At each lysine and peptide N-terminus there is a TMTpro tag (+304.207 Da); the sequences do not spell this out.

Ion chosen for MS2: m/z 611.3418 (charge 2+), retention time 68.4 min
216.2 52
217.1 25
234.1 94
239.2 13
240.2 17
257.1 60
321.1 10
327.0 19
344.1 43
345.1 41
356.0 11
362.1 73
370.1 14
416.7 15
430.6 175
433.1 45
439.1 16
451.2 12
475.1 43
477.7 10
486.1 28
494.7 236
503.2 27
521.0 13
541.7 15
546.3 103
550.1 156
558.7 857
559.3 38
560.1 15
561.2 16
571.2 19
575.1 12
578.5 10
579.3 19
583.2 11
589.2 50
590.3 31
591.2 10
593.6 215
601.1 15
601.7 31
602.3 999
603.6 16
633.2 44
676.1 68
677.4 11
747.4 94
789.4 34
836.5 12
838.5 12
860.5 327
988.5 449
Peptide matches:
#1 QISNLQQS [0.99]
Modifications: only the fixed ones; Elemental formula: C45[13C]7H89N13[15N]2O18; Matched intensity: 53%; Bond coverage: 6 of 7; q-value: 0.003; From protein: Keratin, type II cytoskeletal 1 (KRT1, P04264); Position in protein: 418-425; Taxon: Homo sapiens; Peptide ends: one end was not made by the enzyme; Order not shown by the fragments: Q7-S8
Assignments: prec-H2O++ (602.3), b6 (988.5), b5 (860.5), b2 (546.3), y2 (234.1), b4 (747.4), y3 (362.1), y6 (676.1), y2-H2O (216.2), y5 (589.2), b1 (433.1), b3 (633.2), y3-H2O (344.1), y4 (475.1), y7 (789.4)

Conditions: Species: Homo sapiens. Sample conditions: strain: THP-1; material: cells, anti-FLAG immunoprecipitate; treatment: anti-FLAG pull-down; mixed bait: parental, FLAG-KANSL2, FLAG-KANSL3, FLAG-KAT8. Enzymatic digestion was performed using trypsin. Spectra from Orbitrap Fusion Lumos, fragmentation method CID. Fragments were measured at unit resolution, so match them within 0.5 m/z.